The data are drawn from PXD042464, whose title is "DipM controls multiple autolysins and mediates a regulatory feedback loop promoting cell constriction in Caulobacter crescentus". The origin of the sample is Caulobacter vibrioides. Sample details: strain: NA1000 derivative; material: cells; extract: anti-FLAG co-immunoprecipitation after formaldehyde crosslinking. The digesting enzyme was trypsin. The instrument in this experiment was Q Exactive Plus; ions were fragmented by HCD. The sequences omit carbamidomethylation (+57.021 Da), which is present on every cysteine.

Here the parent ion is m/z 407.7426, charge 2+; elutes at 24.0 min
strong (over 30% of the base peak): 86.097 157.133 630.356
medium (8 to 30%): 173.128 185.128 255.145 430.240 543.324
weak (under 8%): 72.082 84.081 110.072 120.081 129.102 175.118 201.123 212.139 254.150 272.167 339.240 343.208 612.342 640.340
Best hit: AISLSAPR (almost certain, 99%)
Modified residues: none; Molecular formula: C35H63N11O11; Calculated monoisotopic mass: 813.4709 Da; Precursor mass error: -0.3 ppm; Protein's organism: Caulobacter vibrioides; Observed mass: 813.471 Da; Residues the ladder does not order: A1-I2, S3-L4, A6-P7
Peaks accounted for: 86.10 imm. L/I | 157.13 a2 | 173.13 int(IS-CO) | 175.12 y1 | 185.13 b2 | 201.12 int(IS) | 254.15 b3-H2O | 255.15 y2-NH3 | 343.21 y3 | 430.24 y4 | 612.34 y6-H2O | 630.36 y6